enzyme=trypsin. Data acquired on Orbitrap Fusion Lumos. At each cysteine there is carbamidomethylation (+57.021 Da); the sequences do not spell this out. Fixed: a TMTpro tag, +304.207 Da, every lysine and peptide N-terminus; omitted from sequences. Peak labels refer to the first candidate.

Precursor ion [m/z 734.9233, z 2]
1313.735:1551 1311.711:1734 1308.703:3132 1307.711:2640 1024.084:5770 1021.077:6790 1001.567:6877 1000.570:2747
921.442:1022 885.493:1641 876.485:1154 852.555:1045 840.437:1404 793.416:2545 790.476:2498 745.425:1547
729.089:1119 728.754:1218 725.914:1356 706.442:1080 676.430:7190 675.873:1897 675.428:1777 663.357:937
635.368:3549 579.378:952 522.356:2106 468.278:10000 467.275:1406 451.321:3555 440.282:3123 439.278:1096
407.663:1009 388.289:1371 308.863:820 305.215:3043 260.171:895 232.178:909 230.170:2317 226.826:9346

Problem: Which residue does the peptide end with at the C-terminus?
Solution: K, lysine.

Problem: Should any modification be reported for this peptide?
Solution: No, there is none to report.

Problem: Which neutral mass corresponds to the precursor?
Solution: From (m/z − 1.00728) × 2 we get 1467.832 Da.

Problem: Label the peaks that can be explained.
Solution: {"305.215": "intact tag", "440.282": "a1", "451.321": "y1", "468.278": "b1", "522.356": "y2", "579.378": "y3", "676.430": "y4", "725.914": "precursor-18^2", "790.476": "y5", "793.416": "b4", "1001.567": "y7"}

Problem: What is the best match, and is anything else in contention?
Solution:
1. YPNNPGAK - 0.99

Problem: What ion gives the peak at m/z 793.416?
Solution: m/z 793.416 is labelled b4, which refers to the first 4 residues (YPNN), charge 1+.

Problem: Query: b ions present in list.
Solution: b1 and b4.

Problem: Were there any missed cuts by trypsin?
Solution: Missed cleavages: none.

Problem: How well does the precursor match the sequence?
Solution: The m/z should be 734.9238 in theory, so the error is -0.7 ppm.